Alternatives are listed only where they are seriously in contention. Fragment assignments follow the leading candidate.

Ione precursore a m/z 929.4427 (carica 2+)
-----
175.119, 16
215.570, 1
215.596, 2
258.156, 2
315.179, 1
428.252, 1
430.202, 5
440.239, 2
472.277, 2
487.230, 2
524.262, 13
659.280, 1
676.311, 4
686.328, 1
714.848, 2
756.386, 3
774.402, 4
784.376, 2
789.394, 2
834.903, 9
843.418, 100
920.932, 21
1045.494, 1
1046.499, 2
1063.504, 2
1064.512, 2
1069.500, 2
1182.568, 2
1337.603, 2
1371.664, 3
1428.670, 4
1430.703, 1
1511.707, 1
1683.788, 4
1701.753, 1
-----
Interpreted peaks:
175.12 y1+
676.31 y6+
789.39 y7+
1063.50 y9+
1371.66 y12+
686.33 y12++
1428.67 y13+
714.85 y13++
843.42 y15++
430.20 b4+
487.23 b5+
1069.50 b10+
1182.57 b11+
1683.79 b16+
659.28 y6-NH3+
1045.49 y9-H2O+
1046.50 y9-NH3+
784.38 y14-NH3++
834.90 y15-NH3++
920.93 precursor-NH3++
258.16 internal TR
315.18 internal TRG
1064.51 y9+ iso1
Rank 1: GDTRGPPNHHLGPMSER
Chance of being right: 0.90
PTMs: none; Elemental formula: C76H120N28O25S; Calculated mass: 1856.8700 Da; Precursor error: +0.4 ppm; Intensity explained: 85%; Organism: Mus musculus

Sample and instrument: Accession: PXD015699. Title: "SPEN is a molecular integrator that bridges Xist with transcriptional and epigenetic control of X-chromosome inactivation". The sample was obtained from Mus musculus. Experimental condition: material: nuclear extract; extract: GFP-trap immunoprecipitate. Digestion protease: trypsin. The spectra come from Q Exactive HF-X, and fragmentation was by HCD.